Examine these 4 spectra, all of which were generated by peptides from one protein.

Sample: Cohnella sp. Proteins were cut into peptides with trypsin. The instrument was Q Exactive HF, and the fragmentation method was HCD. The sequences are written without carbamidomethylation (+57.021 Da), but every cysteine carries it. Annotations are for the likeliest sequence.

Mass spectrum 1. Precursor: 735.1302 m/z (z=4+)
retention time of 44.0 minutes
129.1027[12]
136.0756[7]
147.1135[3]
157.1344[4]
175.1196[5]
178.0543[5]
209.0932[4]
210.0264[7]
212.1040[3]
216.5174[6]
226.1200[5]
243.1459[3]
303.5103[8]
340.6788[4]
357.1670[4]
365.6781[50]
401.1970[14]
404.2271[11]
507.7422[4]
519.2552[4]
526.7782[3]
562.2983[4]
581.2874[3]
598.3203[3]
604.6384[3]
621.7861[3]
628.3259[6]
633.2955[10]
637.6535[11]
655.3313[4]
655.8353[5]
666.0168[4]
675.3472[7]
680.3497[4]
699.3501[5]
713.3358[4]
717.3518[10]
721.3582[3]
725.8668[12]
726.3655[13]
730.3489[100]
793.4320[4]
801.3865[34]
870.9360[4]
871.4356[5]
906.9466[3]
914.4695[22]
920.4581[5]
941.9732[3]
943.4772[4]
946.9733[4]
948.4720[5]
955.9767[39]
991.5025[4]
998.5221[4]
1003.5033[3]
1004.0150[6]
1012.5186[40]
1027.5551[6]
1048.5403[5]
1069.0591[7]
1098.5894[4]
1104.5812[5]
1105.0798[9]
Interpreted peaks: y1+ 175.1196 | y4+ 404.2271 | y5+ 519.2552 | y6+ 633.2955 | y7+ 730.3489 | y7++ 365.6781 | y8+ 801.3865 | y8++ 401.1970 | y9+ 914.4695 | y10+ 1027.5551 | y11+ 1098.5894 | y19++ 943.4772 | b2+ 243.1459 | b6+ 680.3497 | b6++ 340.6788 | b7+ 793.4320 | b10++ 526.7782 | b11++ 562.2983 | b13++ 655.3313 | b18++ 920.4581 | b19++ 955.9767 | b19+++ 637.6535 | b20++ 1012.5186 | b20+++ 675.3472 | b21++ 1069.0591 | b22++ 1104.5812 | y7-NH3++ 357.1670 | b2-NH3+ 226.1200 | b19-H2O++ 946.9733 | internal PN 212.1040 | b13++ isotope 655.8353 | b22++ isotope 1105.0798
Peptide: NKAQTHLTSAAADMKGDVAILAPNDGTAR
Chance of being right: 0.99
Runners-up: none

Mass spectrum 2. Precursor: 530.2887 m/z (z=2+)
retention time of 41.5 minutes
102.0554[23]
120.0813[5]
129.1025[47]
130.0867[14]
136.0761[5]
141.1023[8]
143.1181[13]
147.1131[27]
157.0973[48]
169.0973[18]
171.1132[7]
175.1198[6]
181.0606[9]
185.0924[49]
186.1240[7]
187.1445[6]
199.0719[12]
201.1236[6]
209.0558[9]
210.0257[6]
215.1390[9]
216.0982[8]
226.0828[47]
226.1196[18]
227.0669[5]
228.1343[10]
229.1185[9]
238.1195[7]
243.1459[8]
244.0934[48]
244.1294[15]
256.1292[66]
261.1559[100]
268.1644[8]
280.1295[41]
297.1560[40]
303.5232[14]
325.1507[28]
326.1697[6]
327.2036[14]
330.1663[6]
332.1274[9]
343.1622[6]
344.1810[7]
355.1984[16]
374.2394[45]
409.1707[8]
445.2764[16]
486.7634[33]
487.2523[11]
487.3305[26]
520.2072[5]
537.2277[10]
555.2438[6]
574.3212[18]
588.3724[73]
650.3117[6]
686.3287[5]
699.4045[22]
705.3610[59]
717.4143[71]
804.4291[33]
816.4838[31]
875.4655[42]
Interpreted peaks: y1+ 147.1131 | y2+ 261.1559 | y3+ 374.2394 | y5+ 588.3724 | y6+ 717.4143 | y7+ 816.4838 | b2+ 244.0934 | b3+ 343.1622 | y1-H2O+ 129.1025 | y1-NH3+ 130.0867 | y2-H2O+ 243.1459 | y2-NH3+ 244.1294 | y6-H2O+ 699.4045 | b2-H2O+ 226.0828 | b2-NH3+ 227.0669 | b3-H2O+ 325.1507 | b5-H2O+ 555.2438 | a1+ 102.0554 | a2+ 216.0982 | internal TL-CO 187.1445 | internal VE-CO 201.1236 | internal TL 215.1390 | internal IN 228.1343 | internal VE 229.1185 | internal ETL-H2O 326.1697 | internal VET 330.1663 | internal ETL 344.1810
Peptide: ENVETLINK
Chance of being right: 0.99
Runners-up: none

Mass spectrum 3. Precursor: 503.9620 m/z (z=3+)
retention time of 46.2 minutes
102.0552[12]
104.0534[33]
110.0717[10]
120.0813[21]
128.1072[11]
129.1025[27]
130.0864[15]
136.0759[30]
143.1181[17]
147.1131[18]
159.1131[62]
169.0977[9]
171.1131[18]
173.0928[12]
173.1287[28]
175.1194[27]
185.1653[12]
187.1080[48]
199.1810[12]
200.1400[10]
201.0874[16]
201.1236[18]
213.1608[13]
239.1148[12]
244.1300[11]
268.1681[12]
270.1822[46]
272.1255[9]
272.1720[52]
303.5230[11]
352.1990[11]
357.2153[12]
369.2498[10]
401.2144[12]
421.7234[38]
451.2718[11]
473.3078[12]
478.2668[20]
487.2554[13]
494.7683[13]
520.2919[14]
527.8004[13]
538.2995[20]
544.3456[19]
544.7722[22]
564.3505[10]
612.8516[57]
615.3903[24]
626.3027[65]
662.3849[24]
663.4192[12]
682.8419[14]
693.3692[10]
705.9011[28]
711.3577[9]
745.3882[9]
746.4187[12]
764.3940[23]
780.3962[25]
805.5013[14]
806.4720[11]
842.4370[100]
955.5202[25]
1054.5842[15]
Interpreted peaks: y1+ 175.1194 | y2+ 272.1720 | y3+ 401.2144 | y6+ 745.3882 | y7+ 842.4370 | y7++ 421.7234 | y8+ 955.5202 | y8++ 478.2668 | y9+ 1054.5842 | y9++ 527.8004 | y11++ 612.8516 | y12++ 662.3849 | y13++ 705.9011 | b2+ 187.1080 | b2-H2O+ 169.0977 | b3-H2O+ 268.1681 | a2+ 159.1131 | internal GI-CO 143.1181 | internal GI 171.1131 | internal IV-CO 185.1653 | internal IV 213.1608 | internal KD 244.1300 | internal VGI 270.1822 | internal SVGI 357.2153 | internal VGIV 369.2498 | imm(E) 102.0552
Peptide: VSVGIVLPTKDEPR
Chance of being right: 0.99
Runners-up: none
Probable co-eluting peptide: THLVSPEMAAAAAIK, charge 3, m/z 503.94; its peaks: y1+ 147.1131 | b2+ 239.1148 | b3+ 352.1990 | y5+ 473.3078 | b5+ 538.2995 | y6+ 544.3456 | y8+ 746.4187 | b7+ 764.3940

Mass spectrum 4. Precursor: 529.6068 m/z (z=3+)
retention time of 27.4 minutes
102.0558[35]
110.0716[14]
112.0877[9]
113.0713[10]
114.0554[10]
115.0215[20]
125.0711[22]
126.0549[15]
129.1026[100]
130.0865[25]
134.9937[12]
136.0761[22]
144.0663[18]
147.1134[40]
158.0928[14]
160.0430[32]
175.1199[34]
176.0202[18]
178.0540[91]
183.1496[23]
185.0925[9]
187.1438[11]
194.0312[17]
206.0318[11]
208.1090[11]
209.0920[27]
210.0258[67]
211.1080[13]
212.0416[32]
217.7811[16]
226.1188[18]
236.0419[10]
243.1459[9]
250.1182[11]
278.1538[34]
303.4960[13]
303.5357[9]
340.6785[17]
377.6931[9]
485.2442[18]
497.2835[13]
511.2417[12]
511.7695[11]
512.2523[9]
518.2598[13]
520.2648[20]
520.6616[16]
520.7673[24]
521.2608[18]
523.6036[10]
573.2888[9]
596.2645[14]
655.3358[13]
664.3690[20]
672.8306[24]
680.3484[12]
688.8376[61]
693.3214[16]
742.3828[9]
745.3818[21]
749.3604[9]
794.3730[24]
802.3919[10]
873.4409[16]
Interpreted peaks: y1+ 147.1134 | y2+ 278.1538 | y7+ 693.3214 | y8+ 794.3730 | y11++ 573.2888 | y13++ 672.8306 | b2+ 243.1459 | b6+ 680.3484 | b6++ 340.6785 | b13++ 655.3358 | y1-H2O+ 129.1026 | y1-NH3+ 130.0865 | b2-NH3+ 226.1188 | b2-H2O++ 113.0713 | prec-H2O+++ 523.6036 | imm(H) 110.0716
Peptide: NKAQTHLTSAAADMK
Chance of being right: 0.99
Runners-up: none

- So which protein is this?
  Sugar ABC transporter substrate-binding protein (chvE, A0ABT6TLF7, Cohnella hashimotonis).

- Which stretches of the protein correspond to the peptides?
  VSVGIVLPTKDEPR (33-46), ENVETLINK (79-87), NKAQTHLTSAAADMK (231-245), NKAQTHLTSAAADMKGDVAILAPNDGTAR (231-259).

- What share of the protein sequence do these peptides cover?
  Sequence coverage: 52/368 residues, 14%.